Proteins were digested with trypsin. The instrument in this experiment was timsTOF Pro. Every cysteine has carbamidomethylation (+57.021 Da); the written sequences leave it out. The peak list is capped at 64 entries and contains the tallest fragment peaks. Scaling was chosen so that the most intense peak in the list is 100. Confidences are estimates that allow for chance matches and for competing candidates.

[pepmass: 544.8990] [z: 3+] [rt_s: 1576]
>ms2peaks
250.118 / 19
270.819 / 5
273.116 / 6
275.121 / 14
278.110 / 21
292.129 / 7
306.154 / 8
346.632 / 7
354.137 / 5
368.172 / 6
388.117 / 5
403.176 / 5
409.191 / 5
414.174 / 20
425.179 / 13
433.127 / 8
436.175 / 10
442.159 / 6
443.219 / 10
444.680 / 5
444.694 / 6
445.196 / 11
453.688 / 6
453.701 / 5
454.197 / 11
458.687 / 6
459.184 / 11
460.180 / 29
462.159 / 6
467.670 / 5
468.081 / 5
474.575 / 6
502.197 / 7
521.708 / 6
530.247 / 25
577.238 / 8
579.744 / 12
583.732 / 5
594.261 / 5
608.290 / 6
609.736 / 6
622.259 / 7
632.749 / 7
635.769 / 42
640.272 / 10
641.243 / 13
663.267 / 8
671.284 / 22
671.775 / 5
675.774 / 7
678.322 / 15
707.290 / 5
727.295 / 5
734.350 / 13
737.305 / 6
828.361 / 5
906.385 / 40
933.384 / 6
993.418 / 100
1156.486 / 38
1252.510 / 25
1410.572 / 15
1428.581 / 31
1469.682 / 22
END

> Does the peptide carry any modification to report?
Negative.

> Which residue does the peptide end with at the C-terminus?
Arginine, symbol R.

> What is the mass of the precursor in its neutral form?
A neutral mass of 1631.675 Da follows from (m/z − 1.00728) × 3.

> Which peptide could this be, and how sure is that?
1) GFSANYSGDGFSHMR [99%]

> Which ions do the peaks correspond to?
306.154 (y2) | 443.219 (y3) | 530.247 (y4) | 734.350 (y6) | 425.179 (y7^2) | 906.385 (y8) | 453.701 (y8^2) | 993.418 (y9) | 1156.486 (y10) | 635.769 (y11^2) | 671.284 (y12^2) | 1428.581 (y13) | 292.129 (b3) | 640.272 (b6) | 727.295 (b7) | 444.694 (y8-18^2) | 1252.510 (y11-18) | 1410.572 (y13-18) | 460.180 (b5-17) | 622.259 (b6-18) | 273.116 (SAN internal)

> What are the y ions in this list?
y2, y3, y4, y6, y7, y8, y9, y10, y11, y12 and y13.

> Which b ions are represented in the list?
b3, b6 and b7.

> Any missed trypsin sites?
No.

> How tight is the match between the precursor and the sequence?
The deviation from the calculated m/z of 544.9002 is -2.2 ppm.